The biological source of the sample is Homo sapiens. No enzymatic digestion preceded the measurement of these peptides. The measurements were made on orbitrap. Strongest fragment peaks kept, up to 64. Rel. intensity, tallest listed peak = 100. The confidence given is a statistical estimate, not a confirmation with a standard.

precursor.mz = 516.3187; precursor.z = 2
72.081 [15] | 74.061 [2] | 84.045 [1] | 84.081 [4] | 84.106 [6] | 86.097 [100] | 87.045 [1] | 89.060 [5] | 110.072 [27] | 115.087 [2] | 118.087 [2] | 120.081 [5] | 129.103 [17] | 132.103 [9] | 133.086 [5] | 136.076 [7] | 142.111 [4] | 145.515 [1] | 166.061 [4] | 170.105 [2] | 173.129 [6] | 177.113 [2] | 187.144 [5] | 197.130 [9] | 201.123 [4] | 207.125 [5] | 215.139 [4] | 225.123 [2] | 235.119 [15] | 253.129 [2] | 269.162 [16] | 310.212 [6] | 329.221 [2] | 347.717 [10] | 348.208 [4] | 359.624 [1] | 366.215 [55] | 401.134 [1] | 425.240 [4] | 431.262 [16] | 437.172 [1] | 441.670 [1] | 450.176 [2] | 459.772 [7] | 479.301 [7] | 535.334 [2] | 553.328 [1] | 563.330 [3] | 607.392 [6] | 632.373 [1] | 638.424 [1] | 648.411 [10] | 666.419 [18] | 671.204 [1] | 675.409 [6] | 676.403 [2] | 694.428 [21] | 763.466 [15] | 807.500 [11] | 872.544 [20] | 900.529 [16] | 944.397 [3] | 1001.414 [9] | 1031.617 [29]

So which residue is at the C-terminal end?
Leucine or isoleucine, L/I.

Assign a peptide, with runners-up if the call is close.
[Gln->pyro-Glu]-QLISKIPHI (99%)

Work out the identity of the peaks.
132.103,y1
269.162,y2
366.215,y3
479.301,y4
607.392,y5
694.428,y6
347.717,y6²⁺
807.500,y7
225.123,b2
425.240,b4
553.328,b5
666.419,b6
763.466,b7
900.529,b8
676.403,y6-H2O
535.334,b5-H2O
648.411,b6-H2O
84.045,a1
197.130,a2
310.212,a3
638.424,a6
173.129,int IS-CO
201.123,int IS
207.125,int PH-CO
235.119,int PH
329.221,int ISK
84.081,Imm-K-NH3
86.097,Imm-L/I
110.072,Imm-H

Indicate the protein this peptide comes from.
Eukaryotic translation initiation factor 5 (EIF5, P55010), residues 328 to 336.

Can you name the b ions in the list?
b2, b4, b5, b6, b7 and b8.

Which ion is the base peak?
The peak at m/z 86.097 is assigned to Imm-L/I, which represents the immonium ion of leucine or isoleucine.

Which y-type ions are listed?
y1, y2, y3, y4, y5, y6 and y7.